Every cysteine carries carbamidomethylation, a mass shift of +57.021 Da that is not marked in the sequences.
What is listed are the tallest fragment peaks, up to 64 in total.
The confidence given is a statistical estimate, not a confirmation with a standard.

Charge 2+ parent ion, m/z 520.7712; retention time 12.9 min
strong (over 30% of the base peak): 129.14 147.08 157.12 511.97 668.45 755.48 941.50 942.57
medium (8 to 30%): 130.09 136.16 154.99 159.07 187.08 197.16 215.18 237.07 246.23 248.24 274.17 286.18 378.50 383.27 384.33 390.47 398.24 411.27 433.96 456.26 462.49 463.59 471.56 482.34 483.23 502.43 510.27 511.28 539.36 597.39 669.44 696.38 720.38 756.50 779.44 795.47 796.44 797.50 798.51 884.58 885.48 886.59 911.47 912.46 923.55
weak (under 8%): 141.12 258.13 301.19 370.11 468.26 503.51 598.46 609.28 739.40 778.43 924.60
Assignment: VGESADVHVK (very high, 99%)
Modifications: none; Calculated mass: 1039.5298 Da; Precursor mass error: -1.9 ppm; Explained intensity: 55%; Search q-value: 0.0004; Residues the ladder does not order: none
Labelled peaks:
147.08,y1 +K
246.23,y2 +V
383.27,y3 +H
482.34,y4 +V
597.39,y5 +D
668.45,y6 +A
755.48,y7 +S
884.58,y8 +E
941.50,y9 +G
157.12,b2 +VG
286.18,b3 +E
795.47,b8
778.43,b8-NH3
129.14,a2
258.13,a3
511.97,parent-H2O^2
483.23,y4 M+1
598.46,y5 M+1
669.44,y6 M+1
756.50,y7 M+1
796.44,b8 M+1
885.48,y8 M+1
942.57,y9 M+1

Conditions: This sample is of Exaiptasia diaphana origin. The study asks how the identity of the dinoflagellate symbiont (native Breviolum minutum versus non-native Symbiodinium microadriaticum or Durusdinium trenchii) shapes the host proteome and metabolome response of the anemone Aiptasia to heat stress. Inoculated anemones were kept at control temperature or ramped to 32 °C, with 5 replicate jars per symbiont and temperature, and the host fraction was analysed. Conditions of this sample: material: host tissue fraction (symbionts removed). The digest was prepared with trypsin. Precursors were fragmented using HCD; instrument: Orbitrap Fusion Lumos. Fragment masses are of low resolution, good to about 0.5 m/z.